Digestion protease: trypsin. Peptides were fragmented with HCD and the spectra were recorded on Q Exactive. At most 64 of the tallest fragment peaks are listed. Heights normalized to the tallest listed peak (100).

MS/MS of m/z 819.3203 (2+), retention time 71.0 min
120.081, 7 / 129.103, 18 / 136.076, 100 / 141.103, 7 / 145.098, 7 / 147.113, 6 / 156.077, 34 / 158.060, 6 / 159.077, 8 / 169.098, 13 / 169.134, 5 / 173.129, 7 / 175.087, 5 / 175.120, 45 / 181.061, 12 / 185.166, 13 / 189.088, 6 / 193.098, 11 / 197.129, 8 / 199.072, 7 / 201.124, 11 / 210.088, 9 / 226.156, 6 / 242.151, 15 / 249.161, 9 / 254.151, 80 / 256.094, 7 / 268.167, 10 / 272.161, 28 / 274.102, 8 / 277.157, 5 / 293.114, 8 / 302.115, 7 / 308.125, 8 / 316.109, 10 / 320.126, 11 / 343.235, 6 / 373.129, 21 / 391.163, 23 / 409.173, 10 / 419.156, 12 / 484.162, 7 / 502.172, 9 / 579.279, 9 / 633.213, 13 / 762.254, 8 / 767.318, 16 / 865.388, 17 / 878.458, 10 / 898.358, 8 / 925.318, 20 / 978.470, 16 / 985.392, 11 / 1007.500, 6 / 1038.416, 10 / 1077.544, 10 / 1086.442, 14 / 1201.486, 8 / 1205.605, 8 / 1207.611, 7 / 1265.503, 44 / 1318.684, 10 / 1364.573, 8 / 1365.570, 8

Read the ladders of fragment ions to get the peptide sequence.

The precursor ion at m/z 819.3203 carries charge 2+, so its neutral mass is 1636.626 Da.

Start at 19.018 (water plus a proton) and follow the y series from the C-terminus:
y1 156.077: +137.059 = H
y2 316.109: +160.032 = C(+57.02)
y3 373.129: +57.020 = G
y4 502.172: +129.043 = E
y5 633.213: +131.041 = M
y6 762.254: +129.041 = E
y7 925.318: +163.064 = Y
y8 1038.416: +113.098 = L/I
What remains between the final y ion and the whole peptide (MH+)? 599.22 = a gap, not read here

Here is the b series, read from the N-terminus and starting from a proton (1.007):
b 274.102: +273.095 = tentatively C(+57.02) + L/I, or S + W, order unknown
b 1265.503: +991.401 = a gap, not read here
Between the last b ion and the whole peptide (MH+ - H2O): 354.12 = a gap, not read here

Across the two ladders, b 274.102 to the complement of y 1038.416: 326.12 = possibly Y + Y

These singly charged ions give only part of the sequence: <273.095><326.12>LYEMEGC[+57.0215]H. Each L may be isoleucine.

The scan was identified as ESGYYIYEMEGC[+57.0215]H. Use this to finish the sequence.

273.095: ESG, 273.096 by calculation
326.12: YY, 326.127 by calculation
Peptide mass: 1636.617 Da (calculated).

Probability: 99%
Interpreted peaks: 136.076: immonium Y | 156.077: y1+ | 189.088: a2+ | 199.072: b2-H2O+ | 256.094: b3-H2O+ | 274.102: b3+ | 308.125: int(SGY) | 316.109: y2+ | 373.129: y3+ | 419.156: b4-H2O+ | 484.162: y4-H2O+ | 502.172: y4+ | 633.213: y5+ | 762.254: y6+ | 925.318: y7+ | 1038.416: y8+ | 1265.503: b10+